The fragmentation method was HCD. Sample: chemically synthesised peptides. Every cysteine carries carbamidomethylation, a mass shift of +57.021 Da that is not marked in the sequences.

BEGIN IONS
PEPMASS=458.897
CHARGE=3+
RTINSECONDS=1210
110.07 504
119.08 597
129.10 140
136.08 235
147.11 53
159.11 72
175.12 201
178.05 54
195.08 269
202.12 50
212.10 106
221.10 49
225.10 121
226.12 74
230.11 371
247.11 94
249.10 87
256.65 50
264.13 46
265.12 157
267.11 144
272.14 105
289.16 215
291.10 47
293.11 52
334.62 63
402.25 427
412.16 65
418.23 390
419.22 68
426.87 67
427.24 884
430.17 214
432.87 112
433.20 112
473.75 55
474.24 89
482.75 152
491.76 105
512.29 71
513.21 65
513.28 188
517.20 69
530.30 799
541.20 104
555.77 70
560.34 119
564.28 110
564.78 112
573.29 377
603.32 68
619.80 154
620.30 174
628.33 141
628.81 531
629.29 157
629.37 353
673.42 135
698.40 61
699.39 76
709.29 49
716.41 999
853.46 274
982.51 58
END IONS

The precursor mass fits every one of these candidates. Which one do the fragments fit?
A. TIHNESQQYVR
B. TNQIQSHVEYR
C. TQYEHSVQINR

Candidate C.

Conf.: 99%
Explained peaks: H immonium at 110.07; Y immonium at 136.08; y1 at 175.12; a2 at 202.12; b2-H2O at 212.10; int HS at 225.10; b2 at 230.11; int EH-H2O at 249.10; int YE-CO at 265.12; int EH at 267.11; y2-NH3 at 272.14; y2 at 289.16; int YE at 293.11; y3 at 402.25; int YEH-H2O at 412.16; y7-H2O++ at 418.23; y7++ at 427.24; int YEH at 430.17; y8-H2O++ at 482.75; y8++ at 491.76; y4-H2O at 512.29; y4-NH3 at 513.28; int YEHS at 517.20; y4 at 530.30; y9-H2O++ at 564.28; y9-H2O++ 13C at 564.78; y9++ at 573.29; y10-NH3++ at 628.81; y5 at 629.37; y6-H2O at 698.40; y6 at 716.41; y7 at 853.46; y8 at 982.51